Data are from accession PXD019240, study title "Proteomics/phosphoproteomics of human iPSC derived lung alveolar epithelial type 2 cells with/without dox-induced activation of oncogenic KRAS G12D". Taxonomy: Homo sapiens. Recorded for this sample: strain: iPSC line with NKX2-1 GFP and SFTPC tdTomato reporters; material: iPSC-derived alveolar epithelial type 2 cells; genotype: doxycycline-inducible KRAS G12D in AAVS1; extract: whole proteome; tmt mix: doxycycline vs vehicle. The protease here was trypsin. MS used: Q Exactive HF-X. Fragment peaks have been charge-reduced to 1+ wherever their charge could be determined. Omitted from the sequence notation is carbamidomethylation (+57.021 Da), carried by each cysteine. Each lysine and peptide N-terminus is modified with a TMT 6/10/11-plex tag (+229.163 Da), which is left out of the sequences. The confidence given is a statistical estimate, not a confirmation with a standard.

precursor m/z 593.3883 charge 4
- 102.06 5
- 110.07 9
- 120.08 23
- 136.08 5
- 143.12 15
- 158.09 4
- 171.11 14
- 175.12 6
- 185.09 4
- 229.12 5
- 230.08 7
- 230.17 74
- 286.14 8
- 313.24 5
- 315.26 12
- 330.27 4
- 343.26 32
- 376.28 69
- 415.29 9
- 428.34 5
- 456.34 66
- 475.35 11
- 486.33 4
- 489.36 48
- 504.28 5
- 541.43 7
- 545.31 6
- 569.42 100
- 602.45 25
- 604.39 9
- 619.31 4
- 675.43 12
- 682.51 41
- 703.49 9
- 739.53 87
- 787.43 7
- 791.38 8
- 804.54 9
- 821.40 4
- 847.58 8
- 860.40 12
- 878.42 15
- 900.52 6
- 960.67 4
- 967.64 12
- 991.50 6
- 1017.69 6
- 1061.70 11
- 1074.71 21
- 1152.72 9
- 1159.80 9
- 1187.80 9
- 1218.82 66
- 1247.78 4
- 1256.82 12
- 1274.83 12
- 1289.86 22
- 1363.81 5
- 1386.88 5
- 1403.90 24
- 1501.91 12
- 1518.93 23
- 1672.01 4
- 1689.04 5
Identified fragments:
376.28 → y1 +K
489.36 → y2 +L
602.45 → y3 +L
703.49 → y4 +T
804.54 → y5 +T
1218.82 → y7 +GK
1289.86 → y8 +A
1403.90 → y9 +N
1518.93 → y10 +D
1689.04 → y12 +GL
343.26 → b1 +I
456.34 → b2 +L
569.42 → b3 +L
682.51 → b4 +L
739.53 → b5 +G
967.64 → b7 +LD
1152.72 → b9 +NA
1386.88 → y9-17
1501.91 → y10-17
1672.01 → y12-17
315.26 → a1
428.34 → a2
541.43 → a3
143.12 → internal LG-28
171.11 → internal LG
229.12 → internal LD
230.08 → internal DN
286.14 → internal GLD
415.29 → internal GK
486.33 → internal AGK
230.17 → whole tag
Top hit: ILLLGLDNAGKTTLLK (99%)
PTMs: only the fixed ones; Elemental formula: C101[13C]12H199N22[15N]3O28; Theoretical neutral mass: 2369.5230 Da; Precursor mass error: +0.5 ppm; Share of listed intensity explained: 75%; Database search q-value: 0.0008; Protein: ADP-ribosylation factor-like protein 3 (ARL3, P36405); Protein's organism: Homo sapiens; Observed mass: 2369.524 Da